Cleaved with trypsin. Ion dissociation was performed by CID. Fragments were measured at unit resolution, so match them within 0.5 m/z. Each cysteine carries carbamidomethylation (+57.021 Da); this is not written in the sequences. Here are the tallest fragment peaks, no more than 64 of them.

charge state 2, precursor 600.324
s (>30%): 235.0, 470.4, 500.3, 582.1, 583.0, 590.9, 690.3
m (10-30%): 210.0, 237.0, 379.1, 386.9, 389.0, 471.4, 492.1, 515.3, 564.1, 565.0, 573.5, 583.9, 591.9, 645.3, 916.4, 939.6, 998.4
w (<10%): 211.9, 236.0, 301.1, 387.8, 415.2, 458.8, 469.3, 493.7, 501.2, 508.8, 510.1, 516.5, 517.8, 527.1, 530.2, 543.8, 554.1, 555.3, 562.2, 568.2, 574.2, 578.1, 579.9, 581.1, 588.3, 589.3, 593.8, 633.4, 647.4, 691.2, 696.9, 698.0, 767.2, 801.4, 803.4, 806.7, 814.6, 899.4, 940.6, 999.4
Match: EAPVIGAFNPGK
Match probability: 99%
Modified residues: none | Elemental formula: C55H86N14O16 | Bonds covered: 7 of 11 | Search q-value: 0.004
Explained peaks: y3 (301.1), y4 (415.2), y5 (562.2), y6 (633.4), y7 (690.3), y8 (803.4), y10²⁺ (500.3), b5 (510.1), b9 (899.4), b4-H2O (379.1), b5-H2O (492.1), p-H2O²⁺ (590.9), y7 13C (691.2)